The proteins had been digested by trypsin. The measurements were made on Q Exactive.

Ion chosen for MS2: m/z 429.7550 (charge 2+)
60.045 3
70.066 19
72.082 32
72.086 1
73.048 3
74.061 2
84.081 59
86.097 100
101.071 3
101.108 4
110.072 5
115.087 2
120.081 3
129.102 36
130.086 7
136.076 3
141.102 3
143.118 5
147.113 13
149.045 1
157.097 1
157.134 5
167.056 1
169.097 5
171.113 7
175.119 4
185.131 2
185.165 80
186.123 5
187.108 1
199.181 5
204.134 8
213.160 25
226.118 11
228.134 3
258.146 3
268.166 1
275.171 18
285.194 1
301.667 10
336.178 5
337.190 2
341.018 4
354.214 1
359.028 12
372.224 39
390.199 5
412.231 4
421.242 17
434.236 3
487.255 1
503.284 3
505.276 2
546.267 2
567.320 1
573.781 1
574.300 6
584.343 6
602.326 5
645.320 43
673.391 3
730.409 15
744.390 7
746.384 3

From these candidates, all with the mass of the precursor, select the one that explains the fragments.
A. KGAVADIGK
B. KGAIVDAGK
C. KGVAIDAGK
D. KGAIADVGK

Final answer: C, KGVAIDAGK. Ion types: b and y; matched: 6 for A, 8 for B, 10 for C and 5 for D.

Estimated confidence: 99%
Peak labels:
y1+ 147.113
y2+ 204.134
y3+ 275.171
y4+ 390.199
y5+ 503.284
y7+ 673.391
y8+ 730.409
b2+ 186.123
b3+ 285.194
b6+ 584.343
y1-H2O+ 129.102
y1-NH3+ 130.086
y2-NH3+ 187.108
y3-NH3+ 258.146
b2-NH3+ 169.097
b3-NH3+ 268.166
b6-NH3+ 567.320
a1+ 101.108
parent-NH3++ 421.242
GVA internal 228.134
V immonium 72.082
K-NH3 immonium 84.081
L/I immonium 86.097
Apparently also in the isolation window: LGSPAATSR, 2+, precursor 430.23. Ions: b2+ 171.113, y1+ 175.119, y4+ 434.236, y5+ 505.276, y6+ 602.326, y8+ 746.384